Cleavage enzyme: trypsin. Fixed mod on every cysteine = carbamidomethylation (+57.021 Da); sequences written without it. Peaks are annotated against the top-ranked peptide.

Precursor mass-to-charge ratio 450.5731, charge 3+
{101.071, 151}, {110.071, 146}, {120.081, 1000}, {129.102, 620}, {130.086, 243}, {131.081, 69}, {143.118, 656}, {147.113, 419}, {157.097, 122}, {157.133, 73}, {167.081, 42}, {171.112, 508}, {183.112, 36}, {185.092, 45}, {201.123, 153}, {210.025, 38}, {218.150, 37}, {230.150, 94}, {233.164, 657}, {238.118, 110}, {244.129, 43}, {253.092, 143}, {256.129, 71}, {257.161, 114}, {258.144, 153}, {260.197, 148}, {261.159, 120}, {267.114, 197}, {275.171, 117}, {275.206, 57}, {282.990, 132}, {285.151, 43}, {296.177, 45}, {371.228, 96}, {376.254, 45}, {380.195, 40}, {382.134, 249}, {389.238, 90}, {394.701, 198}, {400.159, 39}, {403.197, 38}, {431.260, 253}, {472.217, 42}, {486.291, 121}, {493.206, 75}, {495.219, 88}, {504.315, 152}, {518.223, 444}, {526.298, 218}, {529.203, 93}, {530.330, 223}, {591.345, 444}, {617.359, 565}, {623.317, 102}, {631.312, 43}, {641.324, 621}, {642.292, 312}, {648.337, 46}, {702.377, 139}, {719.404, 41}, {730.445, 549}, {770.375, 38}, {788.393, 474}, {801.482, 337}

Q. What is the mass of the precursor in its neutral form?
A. The calculation (m/z − 1.00728) × 3 returns 1348.697 Da.

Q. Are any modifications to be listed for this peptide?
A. No, none to report.

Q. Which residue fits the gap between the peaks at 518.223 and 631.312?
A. Measured gap 113.089 versus residue mass 113.084: a match to leucine or isoleucine (L/I).

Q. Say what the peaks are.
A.
ion	m/z
immonium Q	101.07
immonium F	120.08
y1-H2O	129.10
y1-NH3	130.09
y1	147.11
a2	157.10
b2-H2O	167.08
b2	185.09
b3-H2O	238.12
b3	256.13
y2	275.21
y6 2+	296.18
y3	376.25
b4	403.20
y5	504.32
b5	518.22
y6	591.35
b6	631.31
y7-NH3	702.38
y7	719.40

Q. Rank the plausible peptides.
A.
- PSAFDLQSGATKK (confidence 99%)